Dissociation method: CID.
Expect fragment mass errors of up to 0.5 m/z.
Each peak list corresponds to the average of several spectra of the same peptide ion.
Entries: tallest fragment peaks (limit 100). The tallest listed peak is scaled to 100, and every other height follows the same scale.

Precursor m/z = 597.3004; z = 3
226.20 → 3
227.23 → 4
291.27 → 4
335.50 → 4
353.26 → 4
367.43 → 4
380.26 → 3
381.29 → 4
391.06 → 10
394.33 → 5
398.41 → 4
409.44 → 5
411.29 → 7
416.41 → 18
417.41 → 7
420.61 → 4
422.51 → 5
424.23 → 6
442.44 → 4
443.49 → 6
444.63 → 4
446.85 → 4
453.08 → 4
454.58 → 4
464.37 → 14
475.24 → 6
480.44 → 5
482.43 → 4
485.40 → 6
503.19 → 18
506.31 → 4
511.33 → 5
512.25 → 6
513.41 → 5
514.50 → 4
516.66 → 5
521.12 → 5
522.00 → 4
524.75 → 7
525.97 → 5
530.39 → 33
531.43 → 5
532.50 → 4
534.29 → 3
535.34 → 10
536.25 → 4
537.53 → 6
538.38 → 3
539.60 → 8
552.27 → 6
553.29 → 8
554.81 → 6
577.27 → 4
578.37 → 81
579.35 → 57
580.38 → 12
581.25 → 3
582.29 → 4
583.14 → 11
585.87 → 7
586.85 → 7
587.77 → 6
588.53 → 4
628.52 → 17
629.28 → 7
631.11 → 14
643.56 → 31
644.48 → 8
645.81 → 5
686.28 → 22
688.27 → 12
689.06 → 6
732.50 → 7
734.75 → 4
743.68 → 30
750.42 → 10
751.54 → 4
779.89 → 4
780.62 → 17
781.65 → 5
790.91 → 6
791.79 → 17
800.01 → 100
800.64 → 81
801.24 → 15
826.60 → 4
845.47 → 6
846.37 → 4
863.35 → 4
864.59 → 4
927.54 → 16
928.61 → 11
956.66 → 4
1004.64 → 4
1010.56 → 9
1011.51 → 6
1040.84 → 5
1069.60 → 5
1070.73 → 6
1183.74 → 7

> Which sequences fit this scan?
(me2)-YLDDNTIFHLNPSGR
Chance of being right: 0.99

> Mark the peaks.
- 800.01: y14++
- 530.39: y5
- 643.56: y6
- 743.68: y13++
- 686.28: y12++
- 416.41: y4
- 628.52: y11++
- 927.54: y8
- 464.37: y8++
- 631.11: b10++
- 688.27: b11++
- 928.61: y8 isotope
- 535.34: b4
- 391.06: y7++
- 750.42: b6
- 1010.56: b8
- 644.48: y6 isotope
- 417.41: y4 isotope
- 1011.51: b8 isotope
- 531.43: y5 isotope
- 536.25: b4 isotope
- 751.54: b6 isotope

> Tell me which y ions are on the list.
y4, y5, y6, y7, y8, y11, y12, y13 and y14.

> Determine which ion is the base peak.
The peak at m/z 800.01 is y14++: the last 14 residues (LDDNTIFHLNPSGR), charge 2+.